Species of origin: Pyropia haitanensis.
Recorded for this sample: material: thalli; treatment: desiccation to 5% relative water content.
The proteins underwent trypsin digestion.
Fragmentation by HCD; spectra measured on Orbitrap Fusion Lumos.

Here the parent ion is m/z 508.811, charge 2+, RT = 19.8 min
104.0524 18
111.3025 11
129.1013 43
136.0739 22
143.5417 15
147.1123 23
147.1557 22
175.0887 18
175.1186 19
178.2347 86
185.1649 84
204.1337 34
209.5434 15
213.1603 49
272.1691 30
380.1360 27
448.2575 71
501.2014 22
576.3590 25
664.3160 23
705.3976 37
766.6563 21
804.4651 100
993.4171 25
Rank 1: LVVEKPFGK (firm)
PTMs: none; Calculated monoisotopic mass: 1015.6066 Da; Intensity explained: 55%; Source protein: Uncharacterized protein (I4F81_012214, A0ACC3CIV5); Residues: 182-190; Neutral mass: 1015.607 Da
Ions assigned:
mz,ion
804.4651,y(7)
185.1649,a(2)
448.2575,y(4)
213.1603,b(2)
129.1013,y(1)-18
705.3976,y(6)
204.1337,y(2)
576.3590,y(5)
147.1123,y(1)